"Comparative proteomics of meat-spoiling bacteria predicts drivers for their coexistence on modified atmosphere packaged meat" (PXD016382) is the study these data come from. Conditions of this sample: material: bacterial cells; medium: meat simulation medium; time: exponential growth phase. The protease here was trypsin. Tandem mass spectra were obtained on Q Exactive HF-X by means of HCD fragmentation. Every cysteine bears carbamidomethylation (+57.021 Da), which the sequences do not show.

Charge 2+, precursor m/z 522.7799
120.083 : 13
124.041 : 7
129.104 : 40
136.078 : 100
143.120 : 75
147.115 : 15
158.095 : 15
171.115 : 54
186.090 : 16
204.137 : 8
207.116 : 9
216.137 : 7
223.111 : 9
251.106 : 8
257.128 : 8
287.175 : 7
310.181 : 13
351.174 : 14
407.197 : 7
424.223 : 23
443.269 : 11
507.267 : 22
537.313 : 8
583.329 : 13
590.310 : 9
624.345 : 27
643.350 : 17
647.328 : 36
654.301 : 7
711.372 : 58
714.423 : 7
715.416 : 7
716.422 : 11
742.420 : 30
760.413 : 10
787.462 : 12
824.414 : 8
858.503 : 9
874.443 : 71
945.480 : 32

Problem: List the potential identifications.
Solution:
  VAYSSINYK: 99%

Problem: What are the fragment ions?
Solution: y1-H2O (129.104), imm. Y (136.078), a2 (143.120), y1 (147.115), b2 (171.115), int YS-CO (223.111), int YS (251.106), y2 (310.181), y3-NH3 (407.197), y3 (424.223), y4 (537.313), y5 (624.345), y6 (711.372), y7 (874.443), y8 (945.480)
Probably mixed in: SKQEIGVIGM[Oxidation]GVM[Oxidation]GK (3+, m/z 522.61): y2 (204.137), b2 (216.137), y3 (351.174), y5 (507.267), b6 (643.350), y6 (654.301), b7 (742.420), y8 (824.414)